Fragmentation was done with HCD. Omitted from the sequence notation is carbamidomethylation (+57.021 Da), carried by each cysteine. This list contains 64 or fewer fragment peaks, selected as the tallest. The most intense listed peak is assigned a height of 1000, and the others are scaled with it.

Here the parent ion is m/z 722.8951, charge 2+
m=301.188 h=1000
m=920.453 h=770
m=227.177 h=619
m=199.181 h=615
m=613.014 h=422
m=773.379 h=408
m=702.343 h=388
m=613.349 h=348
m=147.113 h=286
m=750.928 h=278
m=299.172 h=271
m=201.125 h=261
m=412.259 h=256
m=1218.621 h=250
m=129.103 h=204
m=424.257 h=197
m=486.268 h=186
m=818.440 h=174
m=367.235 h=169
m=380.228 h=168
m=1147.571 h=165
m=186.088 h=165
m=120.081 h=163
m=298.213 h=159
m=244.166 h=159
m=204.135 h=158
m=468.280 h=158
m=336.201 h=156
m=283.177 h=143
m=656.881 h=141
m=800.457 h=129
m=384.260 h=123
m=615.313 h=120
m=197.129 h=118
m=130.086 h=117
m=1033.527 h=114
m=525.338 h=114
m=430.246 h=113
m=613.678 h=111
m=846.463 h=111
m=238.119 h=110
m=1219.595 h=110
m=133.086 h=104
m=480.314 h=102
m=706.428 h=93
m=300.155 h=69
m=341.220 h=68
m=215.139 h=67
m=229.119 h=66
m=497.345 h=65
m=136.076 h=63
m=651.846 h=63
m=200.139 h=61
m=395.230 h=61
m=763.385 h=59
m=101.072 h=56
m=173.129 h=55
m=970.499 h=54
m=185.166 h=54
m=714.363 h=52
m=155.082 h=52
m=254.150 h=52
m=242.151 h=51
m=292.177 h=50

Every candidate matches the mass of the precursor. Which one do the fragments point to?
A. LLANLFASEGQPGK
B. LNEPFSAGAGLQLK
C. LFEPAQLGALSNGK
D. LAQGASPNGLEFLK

Answer: A, LLANLFASEGQPGK.

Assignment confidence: almost certain
Peak labels: 101.072 -> immonium Q; 120.081 -> immonium F; 129.103 -> y1-H2O; 130.086 -> y1-NH3; 147.113 -> y1; 155.082 -> int PG; 186.088 -> int AN; 199.181 -> a2; 204.135 -> y2; 227.177 -> b2; 283.177 -> y3-H2O; 298.213 -> b3; 299.172 -> int LAN; 301.188 -> y3; 384.260 -> a4; 395.230 -> b4-NH3; 412.259 -> b4; 486.268 -> y5; 497.345 -> a5; 525.338 -> b5; 615.313 -> y6; 702.343 -> y7; 773.379 -> y8; 920.453 -> y9; 1033.527 -> y10; 1147.571 -> y11; 1218.621 -> y12